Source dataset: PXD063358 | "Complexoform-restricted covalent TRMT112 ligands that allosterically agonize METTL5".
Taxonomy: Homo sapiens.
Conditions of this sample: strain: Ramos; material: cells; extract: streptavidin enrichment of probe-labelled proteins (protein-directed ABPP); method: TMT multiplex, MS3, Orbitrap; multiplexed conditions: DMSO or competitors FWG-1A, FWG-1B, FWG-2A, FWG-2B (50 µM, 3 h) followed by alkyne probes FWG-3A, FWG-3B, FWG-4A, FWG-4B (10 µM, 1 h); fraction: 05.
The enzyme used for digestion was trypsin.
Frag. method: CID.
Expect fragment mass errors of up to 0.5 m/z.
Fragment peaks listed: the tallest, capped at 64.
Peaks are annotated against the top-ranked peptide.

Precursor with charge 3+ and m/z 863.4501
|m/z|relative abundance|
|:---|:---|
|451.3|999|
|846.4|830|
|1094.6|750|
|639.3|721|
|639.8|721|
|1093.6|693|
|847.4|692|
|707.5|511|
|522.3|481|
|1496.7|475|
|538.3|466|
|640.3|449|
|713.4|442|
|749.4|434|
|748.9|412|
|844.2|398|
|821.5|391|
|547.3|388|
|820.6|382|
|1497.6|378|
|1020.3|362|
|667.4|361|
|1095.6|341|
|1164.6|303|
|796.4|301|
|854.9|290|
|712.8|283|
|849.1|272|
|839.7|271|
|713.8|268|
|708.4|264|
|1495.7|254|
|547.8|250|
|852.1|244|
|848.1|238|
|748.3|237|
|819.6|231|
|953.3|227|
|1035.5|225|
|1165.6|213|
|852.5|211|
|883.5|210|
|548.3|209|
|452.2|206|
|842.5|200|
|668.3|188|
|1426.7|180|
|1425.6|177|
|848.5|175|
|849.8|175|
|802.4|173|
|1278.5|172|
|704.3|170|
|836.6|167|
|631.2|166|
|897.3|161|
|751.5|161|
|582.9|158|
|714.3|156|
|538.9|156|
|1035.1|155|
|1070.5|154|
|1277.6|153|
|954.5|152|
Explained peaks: {"y1": 451.3, "y1 M+1": 452.2, "y2": 538.3, "y7²⁺": 547.3, "y8²⁺": 582.9, "b9²⁺": 639.3, "y3": 667.4, "y3 M+1": 668.3, "b10²⁺": 713.4, "b11²⁺": 748.9, "b4-H2O": 749.4, "y4": 796.4, "y5": 883.5, "b14²⁺": 897.3, "b6": 953.3, "b6 M+1": 954.5, "y7": 1093.6, "y8": 1164.6, "y8 M+1": 1165.6, "b9": 1277.6, "b11": 1495.7}
First choice: (tmtpro)-TVM(ox)DEGPQVFAPLSEESK(tmtpro) [secure]
Error: -2.0 ppm
Protein: Centromere/kinetochore protein zw10 homolog (ZW10, O43264)
Position in protein: 688-705
Taxon: Homo sapiens